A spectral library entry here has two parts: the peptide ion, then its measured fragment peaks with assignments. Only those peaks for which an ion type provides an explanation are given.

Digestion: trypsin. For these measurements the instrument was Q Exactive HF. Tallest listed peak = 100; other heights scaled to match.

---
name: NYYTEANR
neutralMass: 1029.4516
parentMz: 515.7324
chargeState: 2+
mz: [74.061, 84.045, 87.056, 102.056, 112.087, 129.113, 136.076, 158.092, 175.119, 213.088, 231.097, 247.107, 250.119, 261.088, 265.118, 272.136, 278.114, 289.162, 299.140, 327.134, 343.171, 360.199, 368.174, 376.149, 394.164, 423.168, 424.151, 441.177, 471.234, 472.213, 489.242, 572.276, 573.267, 590.290, 735.343, 736.332, 753.354, 916.411]
i: [1, 4, 7, 3, 5, 1, 86, 4, 22, 1, 1, 3, 100, 5, 3, 10, 15, 12, 6, 1, 4, 24, 1, 1, 3, 2, 2, 9, 3, 1, 19, 3, 3, 72, 8, 5, 97, 4]
assignment: ["T immonium", "E-H2O immonium", "a(1)", "E immonium", "R-NH3 immonium", "R immonium", "Y immonium", "y(1)-NH3", "y(1)", "internal-TE-H2O", "internal-TE", "internal-YT-H2O", "a(2)", "b(2)-NH3", "internal-YT", "y(2)-NH3", "b(2)", "y(2)", "internal-YY-CO", "internal-YY", "y(3)-NH3", "y(3)", "y(6)-H2O^2", "internal-YTE-H2O", "internal-YTE", "b(3)-H2O", "b(3)-NH3", "b(3)", "y(4)-H2O", "y(4)-NH3", "y(4)", "y(5)-H2O", "y(5)-NH3", "y(5)", "y(6)-H2O", "y(6)-NH3", "y(6)", "y(7)"]
Certainty: confident

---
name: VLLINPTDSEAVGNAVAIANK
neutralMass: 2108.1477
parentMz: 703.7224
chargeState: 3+
mz: [147.113, 171.113, 172.072, 185.129, 185.165, 186.087, 199.180, 213.160, 227.174, 228.133, 243.107, 244.129, 261.156, 285.156, 314.135, 326.244, 332.193, 341.221, 342.175, 401.167, 428.178, 439.330, 445.276, 516.314, 530.212, 553.370, 601.248, 615.385, 686.421, 800.464, 840.457, 857.487, 866.489, 953.534, 956.564, 1027.578, 1082.568, 1153.605]
i: [9, 8, 6, 5, 45, 5, 15, 83, 5, 5, 12, 5, 36, 5, 9, 58, 53, 6, 9, 6, 17, 7, 26, 63, 16, 17, 25, 49, 26, 23, 25, 100, 8, 8, 29, 10, 19, 20]
assignment: ["y(1)", "internal-AV", "internal-GN", "internal-AI", "a(2)", "internal-NA", "internal-LL-CO", "b(2)", "internal-LL", "internal-IN", "internal-GNA", "y(2)-NH3", "y(2)", "internal-NAV", "internal-PTD", "b(3)", "y(3)", "internal-LIN", "internal-AVGN", "internal-PTDS", "internal-NPTD", "b(4)", "y(4)", "y(5)", "internal-PTDSE", "b(5)", "internal-PTDSEA", "y(6)", "y(7)", "y(8)", "y(9)-NH3", "y(9)", "b(8)", "b(9)", "y(10)", "y(11)", "b(10)", "b(11)"]
Certainty: confident

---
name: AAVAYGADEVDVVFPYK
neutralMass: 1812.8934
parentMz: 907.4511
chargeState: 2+
mz: [129.066, 129.103, 130.087, 136.076, 143.082, 143.118, 147.113, 171.113, 207.113, 217.134, 221.092, 233.128, 235.108, 242.150, 244.093, 245.077, 245.129, 261.124, 285.192, 292.129, 310.176, 313.187, 314.172, 344.146, 363.165, 373.137, 407.159, 407.229, 536.286, 554.299, 653.366, 752.445, 867.466, 966.534, 1210.604, 1281.641, 1338.658, 1501.730, 1572.767]
i: [5, 25, 9, 45, 24, 8, 15, 13, 19, 5, 8, 23, 17, 100, 7, 8, 6, 28, 13, 13, 19, 34, 7, 6, 6, 5, 8, 94, 14, 78, 19, 12, 19, 12, 23, 9, 48, 16, 10]
assignment: ["internal-GA", "y(1)-H2O", "y(1)-NH3", "Y immonium", "b(2)", "internal-AV-CO", "y(1)", "internal-AV", "internal-AY-CO", "internal-FP-CO", "internal-YG", "internal-PY-CO", "internal-AY", "b(3)", "internal-GAD", "internal-DE", "internal-FP", "internal-PY", "a(4)", "internal-AYG", "y(2)", "b(4)", "internal-VDV", "internal-DEV", "internal-AYGA", "internal-GADE", "internal-YGAD", "y(3)", "y(4)-H2O", "y(4)", "y(5)", "y(6)", "y(7)", "y(8)", "y(10)", "y(11)", "y(12)", "y(13)", "y(14)"]
Certainty: confident

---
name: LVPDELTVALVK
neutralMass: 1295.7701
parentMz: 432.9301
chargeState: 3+
mz: [102.056, 129.103, 130.087, 143.118, 147.113, 157.133, 171.112, 173.128, 185.092, 185.129, 185.165, 201.123, 213.087, 213.160, 215.139, 228.171, 243.133, 245.077, 246.182, 254.149, 272.160, 284.197, 324.119, 342.130, 358.161, 359.266, 383.264, 385.245, 425.237, 430.303, 441.196, 455.214, 526.285, 529.372, 533.808, 542.815, 554.281, 556.262, 630.420, 655.327, 743.501, 854.527, 872.549, 969.558, 987.578]
i: [5, 18, 18, 2, 36, 6, 6, 16, 18, 12, 100, 8, 45, 24, 2, 2, 2, 5, 34, 1, 16, 12, 2, 69, 6, 17, 2, 12, 2, 44, 5, 27, 3, 27, 2, 6, 6, 6, 33, 2, 6, 5, 8, 6, 14]
assignment: ["E immonium", "y(1)-H2O", "y(1)-NH3", "internal-VA-CO", "y(1)", "internal-AL-CO", "internal-VA", "internal-TV-CO", "internal-PD-CO", "internal-AL", "a(2)", "internal-TV", "internal-PD", "b(2)", "internal-LT", "y(2)-H2O", "internal-EL", "internal-DE", "y(2)", "internal-TVA-H2O", "internal-TVA", "internal-VAL", "internal-PDE-H2O", "internal-PDE", "internal-DEL", "y(3)", "internal-VALV", "internal-LTVA", "b(4)", "y(4)", "internal-VPDE", "internal-PDEL", "a(5)", "y(5)", "y(10)-H2O^2", "y(10)^2", "b(5)", "internal-PDELT", "y(6)", "internal-PDELTV", "y(7)", "y(8)-H2O", "y(8)", "y(9)-H2O", "y(9)"]
Certainty: confident